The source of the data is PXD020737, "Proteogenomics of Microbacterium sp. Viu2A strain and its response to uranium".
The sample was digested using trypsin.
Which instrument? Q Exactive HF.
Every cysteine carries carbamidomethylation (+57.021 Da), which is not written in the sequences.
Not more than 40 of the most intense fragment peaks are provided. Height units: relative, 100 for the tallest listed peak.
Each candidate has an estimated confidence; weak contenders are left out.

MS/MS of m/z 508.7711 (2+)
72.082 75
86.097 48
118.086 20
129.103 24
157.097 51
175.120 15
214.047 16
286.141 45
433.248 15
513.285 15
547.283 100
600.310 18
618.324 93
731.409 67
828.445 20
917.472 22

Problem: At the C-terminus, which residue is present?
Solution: Arginine (R)

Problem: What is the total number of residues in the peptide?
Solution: Number of residues: 10.

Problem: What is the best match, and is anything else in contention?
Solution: VGELASGVER
Probability: 99%

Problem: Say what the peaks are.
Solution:
| m/z | ion |
|---|---|
| 72.082 | Imm-V |
| 86.097 | Imm-L/I |
| 129.103 | a2 |
| 157.097 | b2 |
| 175.120 | y1 |
| 286.141 | b3 |
| 547.283 | y5 |
| 600.310 | y6-H2O |
| 618.324 | y6 |
| 731.409 | y7 |
| 917.472 | y9 |

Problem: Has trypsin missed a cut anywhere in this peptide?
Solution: There are none.

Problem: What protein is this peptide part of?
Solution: ABC transporter ATP-binding protein (PWF71_11695, A0AAJ5V975, Microbacterium maritypicum), residues 207 to 216 (other genes whose proteins hold it: 2).